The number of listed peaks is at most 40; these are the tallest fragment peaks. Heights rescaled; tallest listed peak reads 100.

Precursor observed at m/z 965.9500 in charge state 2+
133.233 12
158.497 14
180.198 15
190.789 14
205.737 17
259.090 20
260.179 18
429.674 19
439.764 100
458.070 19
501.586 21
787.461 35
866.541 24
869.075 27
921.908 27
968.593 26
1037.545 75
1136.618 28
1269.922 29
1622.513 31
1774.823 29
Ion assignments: 787.46 y(7), 1037.55 y(9) +YS, 1136.62 y(10) +V, 259.09 b(2) +EE
Suggested sequence: EESGDNYVYSPSLETIK
Est. probability: 0.90
Mods: none; Chemical formula: C84H127N19O33; Calculated mass: 1929.8844 Da; Explained intensity: 26%; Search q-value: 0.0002; Observed mass: 1929.885 Da

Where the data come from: The sample under study is from Arabidopsis thaliana. The proteins had been digested by trypsin. Instrument | Q Exactive. Processing: isotope clusters collapsed and converted to charge 1; other peaks left as measured.